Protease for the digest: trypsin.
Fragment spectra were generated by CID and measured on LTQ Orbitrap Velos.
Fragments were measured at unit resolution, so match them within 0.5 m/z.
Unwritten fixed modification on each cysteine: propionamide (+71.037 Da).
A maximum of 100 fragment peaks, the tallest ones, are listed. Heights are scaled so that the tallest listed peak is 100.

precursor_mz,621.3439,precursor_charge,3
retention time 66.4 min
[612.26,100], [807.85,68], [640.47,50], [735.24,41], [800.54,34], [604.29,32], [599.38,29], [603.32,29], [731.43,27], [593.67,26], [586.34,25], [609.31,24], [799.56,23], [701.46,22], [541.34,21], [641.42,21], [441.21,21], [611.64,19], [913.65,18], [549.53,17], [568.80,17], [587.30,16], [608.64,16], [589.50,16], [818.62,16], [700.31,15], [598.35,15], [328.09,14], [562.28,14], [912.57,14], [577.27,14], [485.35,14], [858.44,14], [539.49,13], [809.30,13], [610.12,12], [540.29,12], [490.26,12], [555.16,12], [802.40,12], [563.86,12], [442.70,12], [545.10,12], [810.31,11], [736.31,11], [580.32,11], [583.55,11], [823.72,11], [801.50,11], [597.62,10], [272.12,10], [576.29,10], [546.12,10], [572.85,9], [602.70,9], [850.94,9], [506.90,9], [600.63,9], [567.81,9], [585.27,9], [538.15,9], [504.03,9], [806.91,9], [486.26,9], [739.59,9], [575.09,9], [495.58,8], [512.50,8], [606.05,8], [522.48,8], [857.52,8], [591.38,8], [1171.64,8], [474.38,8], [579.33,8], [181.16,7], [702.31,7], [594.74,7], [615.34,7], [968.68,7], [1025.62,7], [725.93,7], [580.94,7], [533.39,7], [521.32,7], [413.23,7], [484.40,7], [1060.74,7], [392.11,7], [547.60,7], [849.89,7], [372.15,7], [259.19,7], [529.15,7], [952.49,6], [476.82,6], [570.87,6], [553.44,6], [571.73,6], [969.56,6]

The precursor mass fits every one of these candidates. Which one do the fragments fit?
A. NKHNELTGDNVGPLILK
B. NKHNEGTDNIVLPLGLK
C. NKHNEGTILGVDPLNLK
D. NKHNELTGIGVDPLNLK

Answer: A
b and y ions matched to peaks: 14 for A, 9 for B, 8 for C and 9 for D.

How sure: 0.99
Explained peaks:
| m/z | ion |
|---|---|
| 553.44 | b10-H2O++ |
| 562.28 | b10++ |
| 563.86 | y11++ |
| 583.55 | y5 or y16+++ |
| 612.26 | b11++ |
| 640.47 | y6 |
| 641.42 | y6 iso1 |
| 739.59 | y7 |
| 858.44 | b16++ |
| 968.68 | y9 |
| 1025.62 | y10 |